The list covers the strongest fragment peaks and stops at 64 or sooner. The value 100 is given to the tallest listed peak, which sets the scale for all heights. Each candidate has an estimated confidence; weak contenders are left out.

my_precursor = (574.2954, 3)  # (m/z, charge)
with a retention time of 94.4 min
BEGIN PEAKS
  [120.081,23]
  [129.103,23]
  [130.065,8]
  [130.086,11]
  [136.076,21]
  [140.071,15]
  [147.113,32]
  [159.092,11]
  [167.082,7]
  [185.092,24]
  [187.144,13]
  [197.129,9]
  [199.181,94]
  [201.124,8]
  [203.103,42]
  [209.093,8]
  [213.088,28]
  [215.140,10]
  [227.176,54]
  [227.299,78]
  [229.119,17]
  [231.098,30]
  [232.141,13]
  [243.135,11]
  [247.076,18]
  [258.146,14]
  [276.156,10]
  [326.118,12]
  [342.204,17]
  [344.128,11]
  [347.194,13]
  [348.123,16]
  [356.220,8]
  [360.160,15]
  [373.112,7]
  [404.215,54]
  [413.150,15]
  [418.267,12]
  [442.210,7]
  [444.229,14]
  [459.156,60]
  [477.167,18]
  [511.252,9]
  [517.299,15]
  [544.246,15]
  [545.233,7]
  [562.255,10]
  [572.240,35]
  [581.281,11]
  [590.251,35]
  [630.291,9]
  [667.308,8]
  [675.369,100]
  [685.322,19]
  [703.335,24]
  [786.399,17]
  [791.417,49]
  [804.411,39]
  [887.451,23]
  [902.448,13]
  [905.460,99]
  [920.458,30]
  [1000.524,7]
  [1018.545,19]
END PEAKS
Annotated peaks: y_1+ 147.113, y_2+ 276.156, y_3+ 347.194, y_4+ 404.215, y_5+ 517.299, y_7+ 675.369, y_8+ 804.411, y_9+ 905.460, y_10+ 1018.545, b_2+ 231.098, b_4+ 477.167, b_5+ 590.251, b_6+ 703.335, y_1-H2O+ 129.103, y_1-NH3+ 130.086, y_2-H2O+ 258.146, y_8-H2O+ 786.399, y_9-H2O+ 887.451, y_9-H2O++ 444.229, y_10-H2O+ 1000.524, b_2-H2O+ 213.088, b_3-H2O+ 344.128, b_4-H2O+ 459.156, b_5-H2O+ 572.240, b_6-H2O+ 685.322, a_2+ 203.103, a_5+ 562.255, int IT-CO 187.144, int IT-H2O 197.129, int LL-CO 199.181, int DL-CO 201.124, int IT 215.140, int LL 227.176, int DL 229.119, int MD 247.076, int DLL 342.204, int TMD 348.123, int MDL 360.160
Ranked matches:
- ETMDLLITETGIGAEK - 0.99
PTMs: none; Formula: C73H125N17O28S; Calculated mass: 1719.8601 Da; Precursor mass error: +2.5 ppm; Matched intensity: 71%; Bonds covered: 12 of 15; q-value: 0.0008; Neutral mass: 1719.864 Da; Residues whose order the peaks leave open: E1-T2, M3-D4, T10-G11

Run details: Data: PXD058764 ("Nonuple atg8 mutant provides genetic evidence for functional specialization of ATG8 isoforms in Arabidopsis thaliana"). Sampled organism(s): Arabidopsis thaliana. Experimental condition: strain: Col-0; material: seedlings, 7-day-old; extract: streptavidin pull-down of biotinylated proteins, on-bead trypsin digest. Digestion protease: trypsin. Spectra from Orbitrap Exploris 480, fragmentation method HCD.